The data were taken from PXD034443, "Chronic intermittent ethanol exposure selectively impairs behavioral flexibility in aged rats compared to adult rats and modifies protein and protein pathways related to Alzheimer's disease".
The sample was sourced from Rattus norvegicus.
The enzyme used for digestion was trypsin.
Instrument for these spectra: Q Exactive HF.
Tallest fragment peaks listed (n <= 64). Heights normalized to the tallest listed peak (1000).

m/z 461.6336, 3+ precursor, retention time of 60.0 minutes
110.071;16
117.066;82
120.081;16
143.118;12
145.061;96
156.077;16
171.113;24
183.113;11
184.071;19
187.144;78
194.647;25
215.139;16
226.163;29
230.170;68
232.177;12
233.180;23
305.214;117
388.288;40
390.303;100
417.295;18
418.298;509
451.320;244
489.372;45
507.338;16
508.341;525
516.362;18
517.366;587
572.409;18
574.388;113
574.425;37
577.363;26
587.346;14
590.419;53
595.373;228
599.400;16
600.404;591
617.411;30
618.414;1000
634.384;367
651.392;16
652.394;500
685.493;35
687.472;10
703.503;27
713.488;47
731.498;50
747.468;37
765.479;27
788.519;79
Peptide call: (tmtpro)-LVTIGSGK(tmtpro)
Confidence: almost certain
Mods: a TMTpro tag on the N-terminus and a TMTpro tag on K8
Formula: C50[13C]14H113N11[15N]4O17
Observed mass: 1381.879 Da
Order not fixed by the main ion series: none
Fragment matches: 117.066 is internal-GS-CO | 143.118 is internal-IG-CO | 145.061 is internal-GS | 171.113 is internal-IG | 187.144 is internal-TI-CO | 215.139 is internal-TI | 226.163 is y1++ | 305.214 is tag ion | 390.303 is a1 | 418.298 is b1 | 451.320 is y1 | 489.372 is a2 | 508.341 is y2 | 517.366 is b2 | 577.363 is y3-H2O | 590.419 is a3 | 595.373 is y3 | 600.404 is b3-H2O | 618.414 is b3 | 634.384 is y4-H2O | 652.394 is y4 | 703.503 is a4 | 713.488 is b4-H2O | 731.498 is b4 | 747.468 is y5-H2O | 765.479 is y5 | 788.519 is b5